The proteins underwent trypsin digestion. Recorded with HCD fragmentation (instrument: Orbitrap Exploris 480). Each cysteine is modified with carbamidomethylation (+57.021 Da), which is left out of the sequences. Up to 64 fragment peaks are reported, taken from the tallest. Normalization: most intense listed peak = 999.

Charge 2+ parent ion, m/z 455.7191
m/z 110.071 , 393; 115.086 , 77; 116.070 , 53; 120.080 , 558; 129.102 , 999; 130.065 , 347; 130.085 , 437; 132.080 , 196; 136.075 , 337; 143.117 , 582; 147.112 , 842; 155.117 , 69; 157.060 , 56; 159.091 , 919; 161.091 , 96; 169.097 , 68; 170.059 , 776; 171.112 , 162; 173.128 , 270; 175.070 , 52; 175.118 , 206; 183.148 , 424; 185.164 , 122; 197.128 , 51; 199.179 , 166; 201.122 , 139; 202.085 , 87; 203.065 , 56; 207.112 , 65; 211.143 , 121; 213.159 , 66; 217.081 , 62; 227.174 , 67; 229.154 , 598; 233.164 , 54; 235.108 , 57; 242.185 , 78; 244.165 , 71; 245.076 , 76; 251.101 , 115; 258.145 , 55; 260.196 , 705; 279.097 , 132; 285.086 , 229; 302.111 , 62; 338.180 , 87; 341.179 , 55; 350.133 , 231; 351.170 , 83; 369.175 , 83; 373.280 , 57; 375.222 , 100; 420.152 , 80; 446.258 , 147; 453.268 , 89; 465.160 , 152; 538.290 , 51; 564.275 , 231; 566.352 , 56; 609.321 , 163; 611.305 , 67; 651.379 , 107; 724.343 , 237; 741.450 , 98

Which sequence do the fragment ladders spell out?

Precursor m/z = 455.7191, charge = 2+, neutral mass = 909.424 Da.

y ladder, starting at 19.018 for water plus a proton, read from the C-terminus:
y1 147.112: +128.094 = K
y2 260.196: +113.084 = L/I
y3 375.222: +115.026 = D
y4 446.258: +71.036 = A
y5 609.321: +163.063 = Y
y6 724.343: +115.022 = D
Delta (MH+ - last y): 186.09 = W

WDYADLK is the matched peptide, and its calculated mass is 909.423 Da. The mass differences alone cannot distinguish L from I.

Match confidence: firm
Peak identities: 129.102 -> y1-H2O; 159.091 -> imm W; 147.112 -> y1; 260.196 -> y2; 130.085 -> y1-NH3; 136.075 -> imm Y; 724.343 -> y6; 350.133 -> DYA internal; 609.321 -> y5; 465.160 -> DYAD internal; 446.258 -> y4; 375.222 -> y3; 242.185 -> y2-H2O; 302.111 -> b2